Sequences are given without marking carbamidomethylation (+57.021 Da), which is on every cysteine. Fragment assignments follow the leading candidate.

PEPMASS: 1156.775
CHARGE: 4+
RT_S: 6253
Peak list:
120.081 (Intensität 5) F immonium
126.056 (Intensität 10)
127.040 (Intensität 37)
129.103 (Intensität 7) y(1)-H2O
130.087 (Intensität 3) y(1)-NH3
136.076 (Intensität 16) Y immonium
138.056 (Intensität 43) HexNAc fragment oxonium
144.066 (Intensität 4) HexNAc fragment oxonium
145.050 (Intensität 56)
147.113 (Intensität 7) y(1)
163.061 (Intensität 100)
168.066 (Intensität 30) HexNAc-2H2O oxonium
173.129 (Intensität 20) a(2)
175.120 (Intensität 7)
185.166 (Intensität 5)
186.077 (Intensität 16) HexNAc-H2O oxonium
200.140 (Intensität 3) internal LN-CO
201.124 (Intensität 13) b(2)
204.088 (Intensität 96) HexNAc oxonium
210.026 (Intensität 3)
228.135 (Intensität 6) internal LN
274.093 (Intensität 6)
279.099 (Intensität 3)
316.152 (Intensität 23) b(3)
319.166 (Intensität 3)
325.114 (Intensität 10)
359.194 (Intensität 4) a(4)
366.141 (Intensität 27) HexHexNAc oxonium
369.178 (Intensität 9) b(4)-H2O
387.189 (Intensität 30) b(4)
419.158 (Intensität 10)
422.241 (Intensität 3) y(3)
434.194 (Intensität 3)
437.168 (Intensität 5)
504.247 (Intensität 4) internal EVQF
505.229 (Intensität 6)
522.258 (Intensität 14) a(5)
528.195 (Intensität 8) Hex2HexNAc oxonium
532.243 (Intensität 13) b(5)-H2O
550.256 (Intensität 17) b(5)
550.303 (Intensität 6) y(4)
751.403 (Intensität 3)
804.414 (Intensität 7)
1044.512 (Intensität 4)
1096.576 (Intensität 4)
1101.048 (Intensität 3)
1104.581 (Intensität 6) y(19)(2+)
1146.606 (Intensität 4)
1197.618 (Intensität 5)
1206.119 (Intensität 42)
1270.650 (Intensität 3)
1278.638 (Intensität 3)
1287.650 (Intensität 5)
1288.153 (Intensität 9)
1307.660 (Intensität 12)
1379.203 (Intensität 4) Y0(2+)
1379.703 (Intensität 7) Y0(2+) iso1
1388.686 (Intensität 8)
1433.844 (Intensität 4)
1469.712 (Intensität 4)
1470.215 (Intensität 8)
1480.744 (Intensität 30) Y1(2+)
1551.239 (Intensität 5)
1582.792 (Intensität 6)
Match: SLDAYPILNQAQALEN(+1866.69)HTEVQFQK
ID confidence: 90%
Explained intensity: 54% | Bonds covered: 7 of 23 | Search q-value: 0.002 | Protein's organism: Homo sapiens | Order not fixed by the main ion series: S1-L2, P6-V20, F22-Q23

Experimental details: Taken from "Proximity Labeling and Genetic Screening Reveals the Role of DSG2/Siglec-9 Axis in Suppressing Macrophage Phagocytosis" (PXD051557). The sample analysed here came from Homo sapiens. Experimental condition: strain: A375 melanoma cell line; material: cells; extract: streptavidin enrichment of biotinylated proteins. Protease for the digest: trypsin. Precursors were fragmented using HCD; instrument: Q Exactive.